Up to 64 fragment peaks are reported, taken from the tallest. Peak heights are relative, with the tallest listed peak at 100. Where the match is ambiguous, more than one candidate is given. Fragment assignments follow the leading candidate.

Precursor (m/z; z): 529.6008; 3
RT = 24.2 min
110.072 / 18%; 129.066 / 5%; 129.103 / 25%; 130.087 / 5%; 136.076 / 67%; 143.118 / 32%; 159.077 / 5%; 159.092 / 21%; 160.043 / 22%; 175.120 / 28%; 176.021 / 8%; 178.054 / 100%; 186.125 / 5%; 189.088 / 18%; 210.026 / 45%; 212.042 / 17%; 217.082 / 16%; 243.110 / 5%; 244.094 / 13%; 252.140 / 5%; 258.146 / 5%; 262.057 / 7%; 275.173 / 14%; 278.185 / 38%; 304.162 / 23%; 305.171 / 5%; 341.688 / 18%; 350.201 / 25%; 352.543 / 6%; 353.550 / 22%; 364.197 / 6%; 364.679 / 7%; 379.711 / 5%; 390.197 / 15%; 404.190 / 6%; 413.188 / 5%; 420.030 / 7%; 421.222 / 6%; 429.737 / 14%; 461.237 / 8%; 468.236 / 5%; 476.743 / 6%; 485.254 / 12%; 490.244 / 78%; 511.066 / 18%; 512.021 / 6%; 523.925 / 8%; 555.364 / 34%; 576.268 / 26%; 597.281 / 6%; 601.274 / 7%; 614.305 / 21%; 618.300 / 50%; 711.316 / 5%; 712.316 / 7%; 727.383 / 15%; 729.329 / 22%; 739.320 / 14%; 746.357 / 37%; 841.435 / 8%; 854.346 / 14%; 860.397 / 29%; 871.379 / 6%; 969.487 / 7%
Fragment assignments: 175.120: y1+ | 304.162: y2+ | 490.244: y3+ | 618.300: y4+ | 746.357: y5+ | 860.397: y6+ | 186.125: b2+ | 614.305: b5+ | 727.383: b6+ | 364.197: b6++ | 841.435: b7+ | 421.222: b7++ | 969.487: b8+ | 485.254: b8++ | 601.274: y4-NH3+ | 729.329: y5-NH3+ | 364.679: y5-H2O++ | 305.171: b3-H2O+ | 468.236: b4-H2O+ | 597.281: b5-NH3+ | 476.743: b8-NH3++ | 523.925: precursor-NH3+++ | 243.110: internal-NQ | 110.072: H immonium | 136.076: Y immonium | 159.092: W immonium
Candidate: GKHYQINQQWER
How sure: 0.99
Alternative assignments: -
Modifications: none; Error: +3.5 ppm; Bond coverage: 8 of 11; Protein match: Fibronectin (FN1, P02751); Location: 56-67; Taxon: Homo sapiens; Measured neutral mass: 1585.781 Da; Specificity: one end was not made by the enzyme; Stretches of unproven order: G1-K2, H3-Q5

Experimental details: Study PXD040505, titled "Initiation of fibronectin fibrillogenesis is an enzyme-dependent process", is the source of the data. The material is from Homo sapiens. Protease for the digest: trypsin. Peptide fragmentation: HCD.